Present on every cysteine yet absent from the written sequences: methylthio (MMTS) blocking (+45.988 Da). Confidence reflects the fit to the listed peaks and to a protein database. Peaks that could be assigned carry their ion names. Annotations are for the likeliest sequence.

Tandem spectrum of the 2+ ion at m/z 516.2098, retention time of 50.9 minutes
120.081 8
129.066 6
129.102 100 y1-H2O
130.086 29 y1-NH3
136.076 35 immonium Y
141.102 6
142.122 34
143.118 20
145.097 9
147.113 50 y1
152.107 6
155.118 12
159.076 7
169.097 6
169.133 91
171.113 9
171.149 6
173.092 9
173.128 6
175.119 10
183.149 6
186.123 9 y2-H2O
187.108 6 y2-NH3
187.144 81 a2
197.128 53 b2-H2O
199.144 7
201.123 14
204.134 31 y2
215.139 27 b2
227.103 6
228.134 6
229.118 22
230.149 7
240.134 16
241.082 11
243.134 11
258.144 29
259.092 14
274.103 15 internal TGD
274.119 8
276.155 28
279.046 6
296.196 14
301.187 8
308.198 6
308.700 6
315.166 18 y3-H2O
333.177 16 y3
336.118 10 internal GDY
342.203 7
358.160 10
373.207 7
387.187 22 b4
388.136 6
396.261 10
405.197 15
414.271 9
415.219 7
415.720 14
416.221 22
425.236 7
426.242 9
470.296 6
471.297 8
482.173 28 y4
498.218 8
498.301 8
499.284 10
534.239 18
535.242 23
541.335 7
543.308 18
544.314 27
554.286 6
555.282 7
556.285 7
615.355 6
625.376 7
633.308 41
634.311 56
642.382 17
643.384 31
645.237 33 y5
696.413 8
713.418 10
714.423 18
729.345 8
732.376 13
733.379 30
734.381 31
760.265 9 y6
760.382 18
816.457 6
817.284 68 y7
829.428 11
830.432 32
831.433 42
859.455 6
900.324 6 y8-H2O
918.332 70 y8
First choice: ITGDYCEGK 99%
Molecular formula: C42H66N10O16S2; Precursor error: -4.8 ppm; Explained intensity: 39%; Organism: Marchantia polymorpha; Observed mass: 1030.405 Da

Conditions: The sample under study is from Marchantia polymorpha. For digestion, trypsin was used. Setup: Orbitrap Exploris 480, HCD.